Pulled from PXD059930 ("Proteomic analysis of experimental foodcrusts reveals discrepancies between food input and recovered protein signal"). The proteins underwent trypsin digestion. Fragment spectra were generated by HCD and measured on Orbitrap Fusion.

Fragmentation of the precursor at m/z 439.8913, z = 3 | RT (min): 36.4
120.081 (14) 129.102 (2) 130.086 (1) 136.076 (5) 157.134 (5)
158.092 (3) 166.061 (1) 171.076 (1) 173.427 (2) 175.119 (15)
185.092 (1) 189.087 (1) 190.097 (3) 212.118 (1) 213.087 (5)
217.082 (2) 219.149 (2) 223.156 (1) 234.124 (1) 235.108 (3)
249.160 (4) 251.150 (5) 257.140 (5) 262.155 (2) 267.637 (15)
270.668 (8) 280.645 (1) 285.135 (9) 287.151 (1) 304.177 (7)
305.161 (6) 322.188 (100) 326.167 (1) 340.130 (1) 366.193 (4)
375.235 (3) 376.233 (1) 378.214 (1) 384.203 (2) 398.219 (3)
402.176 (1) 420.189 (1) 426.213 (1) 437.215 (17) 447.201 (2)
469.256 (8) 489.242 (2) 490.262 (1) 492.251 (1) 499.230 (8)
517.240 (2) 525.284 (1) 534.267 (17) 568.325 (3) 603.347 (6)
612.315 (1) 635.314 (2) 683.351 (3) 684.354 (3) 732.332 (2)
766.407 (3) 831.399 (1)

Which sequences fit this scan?
ALHFVDTPDFR
Confidence: near certain, 99%
Other possibilities: none close

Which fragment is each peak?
[(175.119, "y1"), (437.215, "y3"), (534.267, "y4"), (267.637, "y4++"), (635.314, "y5"), (322.188, "b3"), (469.256, "b4"), (568.325, "b5"), (683.351, "b6"), (158.092, "y1-NH3"), (305.161, "y2-NH3"), (420.189, "y3-NH3"), (517.240, "y4-NH3"), (732.332, "y6-H2O"), (831.399, "y7-H2O"), (304.177, "b3-H2O"), (157.134, "a2"), (185.092, "int. PD-CO"), (189.087, "int. DT-CO"), (213.087, "int. PD"), (217.082, "int. DT"), (223.156, "int. LH-CO"), (251.150, "int. LH"), (257.140, "int. HF-CO"), (285.135, "int. HF"), (384.203, "int. HFV"), (398.219, "int. LHF"), (499.230, "int. HFVD"), (120.081, "immonium F")]

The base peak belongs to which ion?
The peak at m/z 322.188 is the ion b3, which here means the first 3 residues (ALH), charge 1+.

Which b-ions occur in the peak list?
b3, b4, b5 and b6.